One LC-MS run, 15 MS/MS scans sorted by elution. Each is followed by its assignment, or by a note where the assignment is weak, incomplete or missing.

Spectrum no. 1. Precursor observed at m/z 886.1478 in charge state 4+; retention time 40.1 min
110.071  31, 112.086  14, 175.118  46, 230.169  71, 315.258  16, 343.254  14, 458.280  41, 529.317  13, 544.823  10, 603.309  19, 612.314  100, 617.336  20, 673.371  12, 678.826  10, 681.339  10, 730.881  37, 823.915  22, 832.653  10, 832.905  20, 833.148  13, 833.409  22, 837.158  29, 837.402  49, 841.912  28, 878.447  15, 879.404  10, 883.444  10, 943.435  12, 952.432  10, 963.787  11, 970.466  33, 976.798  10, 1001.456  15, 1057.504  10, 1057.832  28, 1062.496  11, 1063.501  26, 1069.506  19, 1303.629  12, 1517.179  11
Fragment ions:
m/z 175.118: y(1) +R
m/z 617.336: y(6)
m/z 833.409: y(8) +SE
m/z 970.466: y(9) +H
m/z 612.314: y(11)(2+) +PR
m/z 343.254: b(1) +(tmt)-I
m/z 458.280: b(2) +D
m/z 529.317: b(3) +A
m/z 673.371: b(8)(2+)
m/z 730.881: b(9)(2+) +D
m/z 823.915: b(11)(2+) +EG
m/z 603.309: y(11)-H2O(2+)
m/z 883.444: b(12)-H2O(2+)
m/z 315.258: a(1)
m/z 110.071: Imm-H
m/z 112.086: Imm-R-NH3
m/z 230.169: whole tag
Proposed sequence: (tmt)-IDASK(tmt)NEEDEGHS(ph)NSS(ph)PRHSEAATAQR [45%]; else (tmt)-IDASK(tmt)NEEDEGHSNS(ph)S(ph)PRHSEAATAQR [30%]; else (tmt)-IDAS(ph)K(tmt)NEEDEGHSNSS(ph)PRHSEAATAQR [5%]
The fragments leave the site open.
Observed mass: 3540.562 Da

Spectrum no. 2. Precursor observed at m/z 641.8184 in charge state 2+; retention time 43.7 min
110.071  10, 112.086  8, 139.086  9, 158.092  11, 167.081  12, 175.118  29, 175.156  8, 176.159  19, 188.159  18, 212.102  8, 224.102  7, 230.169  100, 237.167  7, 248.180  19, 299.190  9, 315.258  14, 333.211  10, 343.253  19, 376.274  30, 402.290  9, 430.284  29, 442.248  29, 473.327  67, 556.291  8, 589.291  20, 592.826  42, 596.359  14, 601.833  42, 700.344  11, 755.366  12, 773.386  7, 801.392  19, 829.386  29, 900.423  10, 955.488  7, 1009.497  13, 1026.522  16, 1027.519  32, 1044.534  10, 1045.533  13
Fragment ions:
m/z 175.118: y(1) +R
m/z 430.284: b(2) +(tmt)-SI
m/z 158.092: y(1)-NH3
m/z 755.366: y(7)-H3PO4
m/z 402.290: a(2)
m/z 592.826: precursor-H3PO4(2+)
m/z 112.086: Imm-R-NH3
m/z 230.169: whole tag
Proposed sequence: (tmt)-SISS(ph)PNVNR [50%]; else (tmt)-S(ph)ISSPNVNR [20%]; else (tmt)-SIS(ph)SPNVNR [15%]
The fragments leave the site open.
Observed mass: 1281.622 Da

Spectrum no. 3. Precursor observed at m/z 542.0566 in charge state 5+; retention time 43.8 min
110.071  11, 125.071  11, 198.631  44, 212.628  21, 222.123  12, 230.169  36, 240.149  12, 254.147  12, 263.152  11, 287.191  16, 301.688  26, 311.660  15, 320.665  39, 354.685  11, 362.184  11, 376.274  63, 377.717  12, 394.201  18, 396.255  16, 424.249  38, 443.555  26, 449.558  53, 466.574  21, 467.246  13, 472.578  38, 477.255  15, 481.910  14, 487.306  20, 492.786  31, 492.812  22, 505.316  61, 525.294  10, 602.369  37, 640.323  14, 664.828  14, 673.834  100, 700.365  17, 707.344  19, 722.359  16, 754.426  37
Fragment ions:
m/z 376.274: y(1) +K(tmt)
m/z 505.316: y(2) +E
m/z 602.369: y(3) +P
m/z 301.688: y(3)(2+)
m/z 287.191: b(1) +(tmt)-G
m/z 424.249: b(2) +H
m/z 212.628: b(2)(2+)
m/z 525.294: b(3) +T
m/z 263.152: b(3)(2+)
m/z 640.323: b(4) +D
m/z 320.665: b(4)(2+)
m/z 487.306: y(2)-H2O
m/z 254.147: b(3)-H2O(2+)
m/z 311.660: b(4)-H2O(2+)
m/z 362.184: b(5)-H3PO4(2+)
m/z 673.834: b(11)-H3PO4(2+)
m/z 722.359: b(12)-H3PO4(2+)
m/z 396.255: a(2)
m/z 110.071: Imm-H
m/z 230.169: whole tag
Proposed sequence: (tmt)-GHTDT(ph)EGRPPSPPPTST(ph)PEK(tmt) [25%]; else (tmt)-GHTDTEGRPPS(ph)PPPTST(ph)PEK(tmt) [25%]; else (tmt)-GHTDT(ph)EGRPPSPPPTS(ph)TPEK(tmt) [15%]; else (tmt)-GHTDTEGRPPS(ph)PPPTS(ph)TPEK(tmt) [10%]
The fragments leave the site open.
Observed mass: 2705.247 Da

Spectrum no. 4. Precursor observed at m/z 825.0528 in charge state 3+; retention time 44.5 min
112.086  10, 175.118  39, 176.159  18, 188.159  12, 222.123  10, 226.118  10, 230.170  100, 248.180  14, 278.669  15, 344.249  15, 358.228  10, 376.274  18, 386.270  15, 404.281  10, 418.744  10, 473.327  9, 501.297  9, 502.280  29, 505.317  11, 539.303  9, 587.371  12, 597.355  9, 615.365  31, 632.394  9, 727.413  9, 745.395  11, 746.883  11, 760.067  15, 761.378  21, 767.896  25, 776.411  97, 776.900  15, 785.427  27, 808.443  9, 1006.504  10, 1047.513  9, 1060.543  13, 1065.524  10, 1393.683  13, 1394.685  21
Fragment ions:
m/z 175.118: y(1) +R
m/z 278.669: y(4)(2+) +PQR
m/z 358.228: b(1) +(tmt)-Q
m/z 502.280: b(3) +GS
m/z 615.365: b(4) +I
m/z 539.303: y(4)-NH3
m/z 746.883: y(13)-H3PO4(2+)
m/z 597.355: b(4)-H2O
m/z 785.427: b(6)-H3PO4
m/z 587.371: a(4)
m/z 112.086: Imm-R-NH3
m/z 230.170: whole tag
Proposed sequence: (tmt)-QGSITS(ph)PQANEQSVT(ph)PQRR [45%]; else (tmt)-QGSITS(ph)PQANEQS(ph)VTPQRR [25%]; else (tmt)-QGSIT(ph)SPQANEQSVT(ph)PQRR [10%]; else (tmt)-QGSIT(ph)SPQANEQS(ph)VTPQRR [5%]
The fragments leave the site open.
Observed mass: 2472.137 Da

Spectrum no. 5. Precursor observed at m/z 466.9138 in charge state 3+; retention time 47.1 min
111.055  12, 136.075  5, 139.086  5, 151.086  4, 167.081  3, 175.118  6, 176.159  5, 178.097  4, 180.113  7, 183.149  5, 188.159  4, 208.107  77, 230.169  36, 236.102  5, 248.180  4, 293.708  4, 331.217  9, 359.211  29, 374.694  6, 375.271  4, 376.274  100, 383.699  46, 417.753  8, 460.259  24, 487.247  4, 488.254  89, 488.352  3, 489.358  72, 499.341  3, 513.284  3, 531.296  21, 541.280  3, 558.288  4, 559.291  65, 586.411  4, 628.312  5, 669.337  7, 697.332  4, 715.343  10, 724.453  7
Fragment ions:
m/z 376.274: y(1) +K(tmt)
m/z 489.358: y(2) +L
m/z 586.411: y(3) +P
m/z 293.708: y(3)(2+)
m/z 359.211: b(1) +(tmt)-E
m/z 488.254: b(2) +E
m/z 559.291: b(3) +A
m/z 541.280: b(3)-H2O
m/z 628.312: b(4)-H2O
m/z 715.343: b(5)-H3PO4
m/z 331.217: a(1)
m/z 460.259: a(2)
m/z 531.296: a(3)
m/z 230.169: whole tag
Proposed sequence: (tmt)-EEASS(ph)PLK(tmt) [80%]; else (tmt)-EEAS(ph)SPLK(tmt) [20%]
The fragments leave the site open.
Observed mass: 1397.720 Da

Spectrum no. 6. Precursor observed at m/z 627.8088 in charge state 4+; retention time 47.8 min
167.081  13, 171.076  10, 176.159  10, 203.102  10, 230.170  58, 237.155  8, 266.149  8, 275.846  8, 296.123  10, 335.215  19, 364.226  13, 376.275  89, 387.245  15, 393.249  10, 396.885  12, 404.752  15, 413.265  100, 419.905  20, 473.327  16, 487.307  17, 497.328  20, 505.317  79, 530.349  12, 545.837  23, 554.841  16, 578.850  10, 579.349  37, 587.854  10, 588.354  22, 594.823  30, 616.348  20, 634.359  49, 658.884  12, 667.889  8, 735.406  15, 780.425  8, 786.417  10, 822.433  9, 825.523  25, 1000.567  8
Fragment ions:
m/z 376.275: y(1) +K(tmt)
m/z 505.317: y(2) +E
m/z 634.359: y(3) +E
m/z 735.406: y(4) +T
m/z 822.433: y(5) +S
m/z 237.155: b(2)(2+) +(tmt)-RS
m/z 487.307: y(2)-H2O
m/z 616.348: y(3)-H2O
m/z 825.523: b(5)-H3PO4
m/z 413.265: b(5)-H3PO4(2+)
m/z 554.841: b(8)-H3PO4(2+)
m/z 594.823: b(8)-H2O(2+)
m/z 667.889: b(10)-H3PO4(2+)
m/z 230.170: whole tag
Proposed sequence: (tmt)-RSRLT(ph)PVSPESS(ph)STEEK(tmt) [30%]; else (tmt)-RSRLT(ph)PVSPES(ph)SSTEEK(tmt) [30%]; else (tmt)-RSRLT(ph)PVS(ph)PESSSTEEK(tmt) [15%]; else (tmt)-RSRLT(ph)PVSPESSS(ph)TEEK(tmt) [10%]
The fragments leave the site open.
Observed mass: 2507.206 Da

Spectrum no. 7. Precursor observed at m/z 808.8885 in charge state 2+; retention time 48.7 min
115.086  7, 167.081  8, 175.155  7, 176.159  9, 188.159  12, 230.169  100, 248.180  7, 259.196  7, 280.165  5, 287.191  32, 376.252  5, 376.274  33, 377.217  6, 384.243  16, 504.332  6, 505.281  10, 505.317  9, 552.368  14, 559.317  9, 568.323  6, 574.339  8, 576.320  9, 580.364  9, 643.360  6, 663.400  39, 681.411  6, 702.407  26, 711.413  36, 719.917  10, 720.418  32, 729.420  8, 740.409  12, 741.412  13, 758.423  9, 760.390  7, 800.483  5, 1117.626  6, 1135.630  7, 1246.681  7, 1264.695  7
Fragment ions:
m/z 376.274: y(1) +K(tmt)
m/z 505.317: y(2) +E
m/z 287.191: b(1) +(tmt)-G
m/z 384.243: b(2) +P
m/z 580.364: b(4) +PV
m/z 574.339: y(3)-H3PO4
m/z 758.423: y(5)-H3PO4
m/z 663.400: b(5)-H3PO4
m/z 259.196: a(1)
m/z 552.368: a(4)
m/z 230.169: whole tag
Proposed sequence: (tmt)-GPPVT(ph)PSS(ph)EK(tmt) [70%]; else (tmt)-GPPVT(ph)PS(ph)SEK(tmt) [20%]; else (tmt)-GPPVTPS(ph)S(ph)EK(tmt) [10%]
The fragments leave the site open.
Observed mass: 1615.762 Da

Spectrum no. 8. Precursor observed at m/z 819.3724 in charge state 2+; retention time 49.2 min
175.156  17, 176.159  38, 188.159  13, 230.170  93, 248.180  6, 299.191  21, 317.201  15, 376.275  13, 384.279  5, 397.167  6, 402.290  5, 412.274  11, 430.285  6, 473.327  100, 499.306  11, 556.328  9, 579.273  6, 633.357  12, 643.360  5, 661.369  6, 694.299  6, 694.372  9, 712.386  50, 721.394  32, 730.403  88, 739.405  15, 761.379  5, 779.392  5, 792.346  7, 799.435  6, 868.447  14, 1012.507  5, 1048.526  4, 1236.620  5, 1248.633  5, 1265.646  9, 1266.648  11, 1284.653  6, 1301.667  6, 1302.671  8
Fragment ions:
m/z 376.275: y(1) +K(tmt)
m/z 473.327: y(2) +P
m/z 633.357: y(3) +C(cam)
m/z 730.403: y(4) +P
m/z 317.201: b(1) +(tmt)-S
m/z 430.285: b(2) +L
m/z 799.435: y(5)-H3PO4
m/z 412.274: b(2)-H2O
m/z 499.306: b(3)-H3PO4
m/z 579.273: b(3)-H2O
m/z 556.328: b(4)-H3PO4
m/z 643.360: b(5)-H3PO4
m/z 402.290: a(2)
m/z 230.170: whole tag
Proposed sequence: (tmt)-SLS(ph)GSS(ph)PC(cam)PK(tmt) [65%]; else (tmt)-S(ph)LSGSS(ph)PC(cam)PK(tmt) [25%]; else (tmt)-SLSGS(ph)S(ph)PC(cam)PK(tmt) [10%]
The fragments leave the site open.
Observed mass: 1636.730 Da

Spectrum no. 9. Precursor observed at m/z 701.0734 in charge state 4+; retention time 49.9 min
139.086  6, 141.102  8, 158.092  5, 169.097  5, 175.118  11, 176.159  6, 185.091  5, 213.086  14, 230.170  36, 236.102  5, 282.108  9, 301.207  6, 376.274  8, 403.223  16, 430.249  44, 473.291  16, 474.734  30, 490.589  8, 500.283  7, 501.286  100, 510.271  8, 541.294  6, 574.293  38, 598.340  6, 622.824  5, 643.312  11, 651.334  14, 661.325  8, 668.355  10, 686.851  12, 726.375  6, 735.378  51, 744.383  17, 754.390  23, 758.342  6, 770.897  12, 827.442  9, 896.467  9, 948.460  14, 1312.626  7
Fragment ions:
m/z 175.118: y(1) +R
m/z 574.293: y(6)
m/z 301.207: b(1) +(tmt)-A
m/z 430.249: b(2) +E
m/z 501.286: b(3) +A
m/z 598.340: b(4) +P
m/z 158.092: y(1)-NH3
m/z 643.312: y(7)-H3PO4
m/z 758.342: y(8)-H3PO4
m/z 622.824: y(10)-H3PO4(2+)
m/z 651.334: y(11)-H3PO4(2+)
m/z 686.851: y(12)-H3PO4(2+)
m/z 735.378: y(13)-H3PO4(2+)
m/z 770.897: y(14)-H3PO4(2+)
m/z 754.390: b(6)-H3PO4
m/z 473.291: a(3)
m/z 141.102: int. AP-CO
m/z 169.097: int. AP
m/z 185.091: int. PS
m/z 213.086: int. PD
m/z 827.442: int. PAGK(tmt)ED
m/z 230.170: whole tag
Proposed sequence: (tmt)-AEAPSS(ph)PDVAPAGK(tmt)EDS(ph)PSASGR [80%]; else (tmt)-AEAPS(ph)SPDVAPAGK(tmt)EDS(ph)PSASGR [20%]
The fragments leave the site open.
Observed mass: 2800.264 Da

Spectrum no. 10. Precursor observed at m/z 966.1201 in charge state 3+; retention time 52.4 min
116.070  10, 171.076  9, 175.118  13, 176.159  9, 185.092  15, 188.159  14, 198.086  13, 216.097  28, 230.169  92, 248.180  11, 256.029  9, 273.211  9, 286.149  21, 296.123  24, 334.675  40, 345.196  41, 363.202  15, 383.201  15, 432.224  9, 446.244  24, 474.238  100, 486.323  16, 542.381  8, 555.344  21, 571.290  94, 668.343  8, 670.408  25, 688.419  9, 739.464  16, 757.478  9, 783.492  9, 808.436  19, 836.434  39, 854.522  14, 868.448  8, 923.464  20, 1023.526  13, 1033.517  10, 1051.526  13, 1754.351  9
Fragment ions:
m/z 116.070: y(1) +P
m/z 345.196: b(1) +(tmt)-D
m/z 474.238: b(2) +E
m/z 571.290: b(3) +P
m/z 668.343: b(4) +P
m/z 836.434: b(6) +PA
m/z 923.464: b(7) +S
m/z 1051.526: b(8) +Q
m/z 185.092: y(2)-H3PO4
m/z 670.408: y(4)-H3PO4
m/z 783.492: y(5)-H3PO4
m/z 854.522: y(6)-H3PO4
m/z 1033.517: b(8)-H2O
m/z 446.244: a(2)
m/z 808.436: a(6)
m/z 1023.526: a(8)
m/z 198.086: int. SQ-H2O
m/z 216.097: int. SQ
m/z 363.202: int. PPPA
m/z 486.323: int. K(tmt)Q
m/z 542.381: int. ALK(tmt)
m/z 230.169: whole tag
Proposed sequence: (tmt)-DEPPPASQSTSQDC(cam)SQALK(tmt)QS(ph)P [98%]
Chemical formula: C111[13C]8H193N30[15N]2O47PS; Calculated mass: 2895.3363 Da; Matched intensity: 71%; Observed mass: 2895.338 Da; Stretches of unproven order: P5-A6, S9-S21

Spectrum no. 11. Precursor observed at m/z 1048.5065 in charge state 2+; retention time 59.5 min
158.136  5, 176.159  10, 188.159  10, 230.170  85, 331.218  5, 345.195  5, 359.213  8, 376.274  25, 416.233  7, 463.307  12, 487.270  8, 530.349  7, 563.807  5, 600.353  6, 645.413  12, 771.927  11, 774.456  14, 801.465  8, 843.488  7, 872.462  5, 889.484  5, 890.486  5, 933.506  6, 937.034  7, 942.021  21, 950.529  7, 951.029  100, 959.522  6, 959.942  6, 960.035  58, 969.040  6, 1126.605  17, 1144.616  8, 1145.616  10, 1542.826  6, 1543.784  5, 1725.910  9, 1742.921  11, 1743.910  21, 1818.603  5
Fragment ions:
m/z 376.274: y(1) +K(tmt)
m/z 463.307: y(2) +S
m/z 359.213: b(1) +(tmt)-E
m/z 416.233: b(2) +G
m/z 487.270: b(3) +A
m/z 600.353: b(4) +L
m/z 843.488: b(6) +SR
m/z 645.413: y(4)-H3PO4
m/z 774.456: y(5)-H3PO4
m/z 889.484: y(6)-H3PO4
m/z 1126.605: b(9)-H3PO4
m/z 563.807: b(9)-H3PO4(2+)
m/z 331.218: a(1)
m/z 230.170: whole tag
m/z 890.486: y(6)-H3PO4 13C
Proposed sequence: (tmt)-EGALSRVS(ph)DES(ph)LSK(tmt) [90%]; else (tmt)-EGALS(ph)RVSDES(ph)LSK(tmt) [10%]
The fragments leave the site open.
Chemical formula: C76[13C]8H146N20[15N]2O35P2; Calculated mass: 2095.0005 Da; Matched intensity: 38%; Observed mass: 2094.998 Da; Stretches of unproven order: S5-R6, V7-L12

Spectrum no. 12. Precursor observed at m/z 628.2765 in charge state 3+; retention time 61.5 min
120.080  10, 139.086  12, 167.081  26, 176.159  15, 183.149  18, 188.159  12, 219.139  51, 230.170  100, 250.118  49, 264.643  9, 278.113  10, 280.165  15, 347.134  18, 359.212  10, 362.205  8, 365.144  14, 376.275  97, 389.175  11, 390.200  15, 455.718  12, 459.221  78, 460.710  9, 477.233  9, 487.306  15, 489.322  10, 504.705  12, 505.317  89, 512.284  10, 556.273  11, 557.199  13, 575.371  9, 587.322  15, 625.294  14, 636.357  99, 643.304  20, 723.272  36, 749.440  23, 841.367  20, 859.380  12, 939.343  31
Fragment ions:
m/z 376.275: y(1) +K(tmt)
m/z 505.317: y(2) +E
m/z 636.357: y(3) +M
m/z 749.440: y(4) +L
m/z 390.200: b(1) +(tmt)-C(cam)
m/z 557.199: b(2) +S(ph)
m/z 487.306: y(2)-H2O
m/z 459.221: b(2)-H3PO4
m/z 556.273: b(3)-H3PO4
m/z 643.304: b(4)-H3PO4
m/z 723.272: b(4)-H2O
m/z 939.343: b(6)-H3PO4
m/z 362.205: a(1)
m/z 230.170: whole tag
Proposed sequence: (tmt)-C(cam)S(ph)PSES(ph)PLMEK(tmt) [95%]
Chemical formula: C67[13C]8H127N15[15N]2O30P2S2; Calculated mass: 1881.8061 Da; Matched intensity: 61%; Observed mass: 1881.808 Da; Stretches of unproven order: P3-P7

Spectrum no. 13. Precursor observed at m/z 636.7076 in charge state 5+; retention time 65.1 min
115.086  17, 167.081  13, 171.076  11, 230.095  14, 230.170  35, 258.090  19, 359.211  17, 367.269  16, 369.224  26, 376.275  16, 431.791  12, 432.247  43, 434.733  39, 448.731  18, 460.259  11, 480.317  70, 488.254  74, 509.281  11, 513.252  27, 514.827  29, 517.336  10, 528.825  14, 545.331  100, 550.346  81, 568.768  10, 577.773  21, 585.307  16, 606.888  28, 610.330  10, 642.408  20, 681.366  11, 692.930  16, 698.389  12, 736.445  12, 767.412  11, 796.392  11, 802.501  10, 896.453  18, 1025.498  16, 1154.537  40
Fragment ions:
m/z 376.275: y(1) +K(tmt)
m/z 367.269: y(2)(2+) +K(tmt)
m/z 431.791: y(3)(2+) +E
m/z 480.317: y(4)(2+) +P
m/z 359.211: b(1) +(tmt)-E
m/z 488.254: b(2) +E
m/z 585.307: b(3) +P
m/z 698.389: b(4) +L
m/z 514.827: y(5)-H3PO4(2+)
m/z 550.346: y(6)-H3PO4(2+)
m/z 606.888: y(7)-H3PO4(2+)
m/z 642.408: y(8)-H3PO4(2+)
m/z 692.930: y(9)-H3PO4(2+)
m/z 736.445: y(10)-H3PO4(2+)
m/z 767.412: b(5)-H3PO4
m/z 896.453: b(6)-H3PO4
m/z 1025.498: b(7)-H3PO4
m/z 1154.537: b(8)-H3PO4
m/z 460.259: a(2)
m/z 230.095: int. PC(cam)-CO
m/z 258.090: int. PC(cam)
m/z 230.170: whole tag
Proposed sequence: (tmt)-EEPLS(ph)EEEPC(cam)TSTAIAS(ph)PEK(tmt)K(tmt) [99%]
Chemical formula: C121[13C]12H220N27[15N]3O52P2S; Calculated mass: 3178.5002 Da; Matched intensity: 59%; Observed mass: 3178.502 Da; Stretches of unproven order: S5-S17

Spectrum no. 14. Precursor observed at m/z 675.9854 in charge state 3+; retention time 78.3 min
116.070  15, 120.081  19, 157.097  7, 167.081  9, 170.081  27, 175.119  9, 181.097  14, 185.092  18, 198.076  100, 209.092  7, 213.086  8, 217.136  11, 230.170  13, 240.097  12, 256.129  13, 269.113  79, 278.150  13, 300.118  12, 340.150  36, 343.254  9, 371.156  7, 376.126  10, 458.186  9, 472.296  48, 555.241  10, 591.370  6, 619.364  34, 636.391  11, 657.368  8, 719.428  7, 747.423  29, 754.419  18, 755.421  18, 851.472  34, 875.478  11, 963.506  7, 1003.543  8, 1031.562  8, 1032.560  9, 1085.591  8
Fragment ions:
m/z 116.070: y(1) +P
m/z 343.254: b(1) +(tmt)-L
m/z 472.296: b(2) +E
m/z 619.364: b(3) +F
m/z 747.423: b(4) +Q
m/z 875.478: b(5) +Q
m/z 1003.543: b(6) +Q
m/z 185.092: y(2)-H3PO4
m/z 256.129: y(3)-H3PO4
m/z 371.156: y(4)-H3PO4
m/z 458.186: y(5)-H3PO4
m/z 555.241: y(6)-H3PO4
m/z 591.370: a(3)
m/z 719.428: a(4)
m/z 300.118: int. PSD
m/z 120.081: Imm-F
m/z 230.170: whole tag
Proposed sequence: (tmt)-LEFQQQLGEAPSDAS(ph)P [95%]
Chemical formula: C82[13C]4H134N20[15N]O33P; Calculated mass: 2024.9295 Da; Matched intensity: 37%; Observed mass: 2024.934 Da; Stretches of unproven order: L7-S15

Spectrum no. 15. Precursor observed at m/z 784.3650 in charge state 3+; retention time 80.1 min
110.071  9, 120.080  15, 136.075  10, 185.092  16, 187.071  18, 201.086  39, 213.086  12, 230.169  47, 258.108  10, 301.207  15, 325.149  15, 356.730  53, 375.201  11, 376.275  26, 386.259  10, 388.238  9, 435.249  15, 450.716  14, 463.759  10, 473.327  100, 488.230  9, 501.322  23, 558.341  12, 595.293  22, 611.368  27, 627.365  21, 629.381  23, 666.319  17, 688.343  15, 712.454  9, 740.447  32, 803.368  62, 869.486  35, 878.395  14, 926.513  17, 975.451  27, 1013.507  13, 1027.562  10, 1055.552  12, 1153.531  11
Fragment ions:
m/z 376.275: y(1) +K(tmt)
m/z 473.327: y(2) +P
m/z 301.207: b(1) +(tmt)-A
m/z 388.238: b(2) +S
m/z 501.322: b(3) +L
m/z 558.341: b(4) +G
m/z 1153.531: b(9)
m/z 629.381: y(4)-H3PO4
m/z 627.365: b(5)-H3PO4
m/z 740.447: b(6)-H3PO4
m/z 869.486: b(7)-H3PO4
m/z 926.513: b(8)-H3PO4
m/z 1055.552: b(9)-H3PO4
m/z 258.108: int. GEA
m/z 230.169: whole tag
Proposed sequence: (tmt)-ASLGS(ph)LEGEAEAEASS(ph)PK(tmt) [80%]; else (tmt)-ASLGS(ph)LEGEAEAEAS(ph)SPK(tmt) [15%]
The fragments leave the site open.
Observed mass: 2350.073 Da

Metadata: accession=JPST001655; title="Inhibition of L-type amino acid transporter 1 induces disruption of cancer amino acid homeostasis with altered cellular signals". The specimen is from Homo sapiens. Phosphoproteomics of three human biliary tract cancer cell lines treated briefly with the LAT1 inhibitor JPH203 versus untreated controls. Cells were treated for 15 or 30 minutes to find immediate phosphorylation signaling changes. The protein sample was treated with trypsin for digestion. The instrument in this experiment was Q Exactive.